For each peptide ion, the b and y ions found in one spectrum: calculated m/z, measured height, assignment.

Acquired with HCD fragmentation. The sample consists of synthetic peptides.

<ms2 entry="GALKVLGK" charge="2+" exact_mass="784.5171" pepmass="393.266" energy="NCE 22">
<x>129.066 147.113 204.134 242.150 272.694 317.218 329.237 364.755 370.245 416.287 469.313 544.382 582.397 639.419 657.466</x>
<height>270 260 360 130 30 170 1000 260 50 370 150 400 180 170 330</height>
<assignment>"b2" "y1" "y2" "b3" "y5^2" "y3" "y6^2" "y7^2" "b4" "y4" "b5" "y5" "b6" "b7" "y6"</assignment>
</ms2>

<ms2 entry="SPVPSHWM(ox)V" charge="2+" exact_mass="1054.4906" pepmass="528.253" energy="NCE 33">
<x>118.086 185.092 265.122 284.160 386.676 396.195 436.210 451.201 484.737 588.260 605.304 675.292 772.345 791.383 871.413</x>
<height>40 670 40 170 80 20 10 100 20 150 20 80 1000 10 150</height>
<assignment>"y1" "b2" "y2" "b3" "y6^2" "b7^2" "y7^2" "y3" "y8^2" "y4" "b6" "y5" "y6" "b7" "y7"</assignment>
</ms2>

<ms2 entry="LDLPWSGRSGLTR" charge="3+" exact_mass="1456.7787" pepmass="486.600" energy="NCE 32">
<x>175.119 229.118 373.717 417.233 510.273 533.304 558.799 615.341 672.855</x>
<height>40 130 10 80 200 10 1000 310 210</height>
<assignment>"y1" "b2" "y7^2" "y8^2" "y9^2" "y5" "y10^2" "y11^2" "y12^2"</assignment>
</ms2>

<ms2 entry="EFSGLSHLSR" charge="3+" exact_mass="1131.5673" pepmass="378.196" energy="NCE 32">
<x>175.119 256.651 262.151 277.118 300.167 356.709 375.235 385.219 428.735 512.294 599.326 712.410 769.432 856.464</x>
<height>170 550 310 10 670 160 660 360 360 480 1000 80 70 30</height>
<assignment>"y1" "y4^2" "y2" "b2" "y5^2" "y6^2" "y3" "y7^2" "y8^2" "y4" "y5" "y6" "y7" "y8"</assignment>
</ms2>

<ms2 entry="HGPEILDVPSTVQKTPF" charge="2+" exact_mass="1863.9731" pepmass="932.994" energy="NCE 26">
<x>195.088 263.139 364.187 421.183 492.282 534.267 620.340 647.351 751.404 762.378 801.928 835.954 850.454 861.446 864.464 1004.541 1103.609 1146.579 1218.636 1245.647 1373.706 1501.801 1602.849 1670.900</x>
<height>67 214 112 22 56 56 34 45 34 135 1000 11 45 292 22 90 34 22 22 90 90 56 11 11</height>
<assignment>"b2" "y2" "y3" "b4" "y4" "b5" "y5" "b6" "b14^2" "b7" "b15^2" "y15^2" "b16^2" "b8" "y16^2" "y9" "y10" "b11" "y11" "b12" "b13" "b14" "b15" "y15"</assignment>
</ms2>

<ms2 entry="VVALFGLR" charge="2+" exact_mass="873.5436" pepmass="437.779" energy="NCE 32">
<x>175.119 199.144 270.181 345.224 492.293 605.377 676.414 775.482</x>
<height>110 250 90 70 250 180 1000 130</height>
<assignment>"y1" "b2" "b3" "y3" "y4" "y5" "y6" "y7"</assignment>
</ms2>

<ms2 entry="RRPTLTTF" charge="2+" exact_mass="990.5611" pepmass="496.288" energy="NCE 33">
<x>166.086 256.159 267.134 312.701 313.210 363.224 413.748 418.237 679.366</x>
<height>1000 110 860 130 220 480 620 90 120</height>
<assignment>"y1" "b4^2" "y2" "b5^2" "b2" "b6^2" "b7^2" "y7^2" "y6"</assignment>
</ms2>

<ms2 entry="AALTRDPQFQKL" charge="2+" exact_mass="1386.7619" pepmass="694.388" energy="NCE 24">
<x>143.081 256.166 260.197 388.255 500.764 513.314 535.324 564.793 623.351 628.341 628.841 658.870 725.394 760.435 853.453 1000.521 1128.580</x>
<height>50 40 370 100 60 80 80 110 70 1000 180 40 40 670 240 240 560</height>
<assignment>"b2" "b3" "y2" "y3" "b9^2" "b5" "y4" "b10^2" "y10^2" "b6" "b11^2" "y11^2" "b7" "y6" "b8" "b9" "b10"</assignment>
</ms2>

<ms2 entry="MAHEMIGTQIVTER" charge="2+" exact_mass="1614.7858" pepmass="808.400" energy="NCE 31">
<x>175.119 304.162 340.144 405.209 469.186 504.278 600.227 617.362 707.361 713.311 742.880 745.420 770.332 846.468 871.380 903.489 1016.573 1112.523 1147.614 1211.591 1276.657 1413.715</x>
<height>140 20 540 110 520 90 320 70 480 150 30 80 30 140 20 1000 630 40 840 20 700 50</height>
<assignment>"y1" "y2" "b3" "y3" "b4" "y4" "b5" "y5" "y12^2" "b6" "y13^2" "y6" "b7" "y7" "b8" "y8" "y9" "b10" "y10" "b11" "y11" "y12"</assignment>
</ms2>

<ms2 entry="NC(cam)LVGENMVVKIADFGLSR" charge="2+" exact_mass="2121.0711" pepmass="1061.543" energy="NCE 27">
<x>275.081 388.165 487.233 579.325 694.352 765.389 818.430 867.964 878.473 924.506 1004.521 1006.568 1017.449 1105.636 1204.705 1335.745 1357.697 1449.788 1543.761 1635.852 1734.921</x>
<height>667 778 333 778 111 444 222 222 444 222 111 556 111 444 333 222 222 333 333 1000 333</height>
<assignment>"b2" "b3" "b4" "y5" "y6" "y7" "y15^2" "y16^2" "y8" "y17^2" "y18^2" "y9" "b9" "y10" "y11" "y12" "b12" "y13" "b14" "y15" "y16"</assignment>
</ms2>

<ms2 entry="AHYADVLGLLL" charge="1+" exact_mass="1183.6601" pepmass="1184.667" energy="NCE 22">
<x>372.167 443.204 558.231 657.299 770.383 813.508 827.405 940.489 976.571 1053.573</x>
<height>20 30 70 280 390 10 200 950 30 1000</height>
<assignment>"b3" "b4" "b5" "b6" "b7" "y8" "b8" "b9" "y9" "b10"</assignment>
</ms2>

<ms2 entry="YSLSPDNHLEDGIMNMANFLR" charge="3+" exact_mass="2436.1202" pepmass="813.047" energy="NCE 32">
<x>175.119 251.103 288.203 364.187 376.200 435.271 451.219 549.314 620.352 664.791 751.392 830.900 865.435 887.922 914.400 945.435 993.962 996.475 1027.484 1037.478 1094.020 1109.559 1137.536 1156.527 1166.581 1271.554 1281.608 1328.575 1410.650 1441.659 1523.734 1660.793</x>
<height>290 570 100 40 20 120 140 320 800 40 470 140 1000 150 40 70 610 960 40 320 120 100 140 40 510 50 320 200 490 90 340 20</height>
<assignment>"y1" "b2" "y2" "b3" "y6^2" "y3" "b4" "y4" "y5" "b12^2" "y6" "y14^2" "y7" "y15^2" "b8" "y16^2" "y17^2" "y8" "b9" "y18^2" "y19^2" "y9" "y20^2" "b10" "y10" "b11" "y11" "b12" "y12" "b13" "y13" "y14"</assignment>
</ms2>

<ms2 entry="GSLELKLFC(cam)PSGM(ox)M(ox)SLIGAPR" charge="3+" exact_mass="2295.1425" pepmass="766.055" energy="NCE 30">
<x>175.119 272.172 343.209 387.187 400.230 500.271 504.254 513.314 624.807 626.398 628.366 704.823 713.430 718.849 741.451 860.466 888.519 898.946 955.488 1007.501 1020.010 1048.550 1064.523 1151.555 1232.634 1248.608</x>
<height>80 590 140 150 1000 200 100 720 890 300 70 270 460 60 280 220 340 130 100 80 70 440 180 90 60 250</height>
<assignment>"y1" "y2" "y3" "b4" "y4" "b5" "y9^2" "y5" "y12^2" "y6" "b6" "y13^2" "y7" "b13^2" "b7" "y8" "b8" "y16^2" "y17^2" "y9" "y18^2" "b9" "y10" "y11" "b11" "y12"</assignment>
</ms2>

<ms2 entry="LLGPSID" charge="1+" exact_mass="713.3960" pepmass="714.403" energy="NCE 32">
<x>227.175 247.129 284.197 334.161 381.250 431.214 468.282 488.235 581.366 601.319</x>
<height>140 160 140 90 80 870 150 1000 60 110</height>
<assignment>"b2" "y2" "b3" "y3" "b4" "y4" "b5" "y5" "b6" "y6"</assignment>
</ms2>